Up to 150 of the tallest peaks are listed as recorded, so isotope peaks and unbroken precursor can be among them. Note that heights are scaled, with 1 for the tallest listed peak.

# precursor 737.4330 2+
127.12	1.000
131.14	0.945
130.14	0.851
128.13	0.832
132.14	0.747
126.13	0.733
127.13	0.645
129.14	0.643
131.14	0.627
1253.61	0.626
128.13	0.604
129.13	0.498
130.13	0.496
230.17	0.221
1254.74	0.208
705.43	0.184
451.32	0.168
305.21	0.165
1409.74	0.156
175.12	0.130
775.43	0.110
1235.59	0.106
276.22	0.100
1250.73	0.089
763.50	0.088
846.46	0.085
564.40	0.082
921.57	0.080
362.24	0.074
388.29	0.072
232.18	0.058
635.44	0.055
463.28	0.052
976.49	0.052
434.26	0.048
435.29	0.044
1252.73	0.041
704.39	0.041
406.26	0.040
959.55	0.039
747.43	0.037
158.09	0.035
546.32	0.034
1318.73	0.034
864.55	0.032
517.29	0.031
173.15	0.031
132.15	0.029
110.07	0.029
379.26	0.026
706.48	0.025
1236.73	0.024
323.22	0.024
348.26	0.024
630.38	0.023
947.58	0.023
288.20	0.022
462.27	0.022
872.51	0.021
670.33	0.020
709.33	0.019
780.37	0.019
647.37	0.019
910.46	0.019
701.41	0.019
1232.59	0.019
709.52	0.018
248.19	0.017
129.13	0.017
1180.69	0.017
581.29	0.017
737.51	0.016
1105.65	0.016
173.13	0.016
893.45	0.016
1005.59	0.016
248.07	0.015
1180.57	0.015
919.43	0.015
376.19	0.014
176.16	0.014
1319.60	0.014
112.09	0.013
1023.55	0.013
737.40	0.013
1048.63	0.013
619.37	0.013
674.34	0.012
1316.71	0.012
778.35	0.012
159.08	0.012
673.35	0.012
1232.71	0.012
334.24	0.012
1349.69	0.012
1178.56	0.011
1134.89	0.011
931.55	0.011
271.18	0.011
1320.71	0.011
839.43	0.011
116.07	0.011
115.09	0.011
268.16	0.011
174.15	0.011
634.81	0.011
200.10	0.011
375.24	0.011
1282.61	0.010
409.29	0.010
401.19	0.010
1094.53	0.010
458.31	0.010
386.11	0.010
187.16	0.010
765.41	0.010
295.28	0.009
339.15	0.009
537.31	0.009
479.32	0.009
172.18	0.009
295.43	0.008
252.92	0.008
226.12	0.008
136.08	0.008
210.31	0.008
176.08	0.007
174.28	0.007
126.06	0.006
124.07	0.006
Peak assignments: 451.32: y1, 564.40: y2, 635.44: y3, 706.48: y4, 763.50: y5, 864.55: y6, 362.24: b1, 463.28: b2, 839.43: b6, 910.46: b7, 1023.55: b8, 947.58: y7-CH4SO, 1048.63: y8-CH4SO, 546.32: b3-CH4SO, 647.37: b4-CH4SO, 704.39: b5-CH4SO, 775.43: b6-CH4SO, 846.46: b7-CH4SO, 959.55: b8-CH4SO, 334.24: a1, 435.29: a2, 705.43: precursor-CH4SO^2, 305.21: whole tag, 126.13: reporter, 127.12: reporter, 127.13: reporter, 128.13: reporter, 128.13: reporter, 129.13: reporter, 129.13: reporter, 129.14: reporter, 130.13: reporter, 130.14: reporter, 131.14: reporter, 131.14: reporter, 132.14: reporter, 132.15: reporter
Top hit: [+304.2071]-GTM[+15.9949]TGAALK[+304.2071] (confidence 0.99)
Modifications: a TMTpro tag on the N-terminus, oxidation on M3 and a TMTpro tag on K9
Chemical formula: C51[13C]14H114N12[15N]4O19S
Calculated monoisotopic mass: 1472.8518 Da
Precursor error: -0.2 ppm
Bonds covered: 8 of 8
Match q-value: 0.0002
Organism: Mus musculus

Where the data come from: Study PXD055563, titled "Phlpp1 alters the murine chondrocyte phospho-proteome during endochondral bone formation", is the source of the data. This sample is of Mus musculus origin. Experimental condition: material: chondrocytes; extract: total protein (unenriched); fraction: 08. The peptides result from digestion with trypsin. The experiment used Orbitrap Fusion Lumos as its mass spectrometer.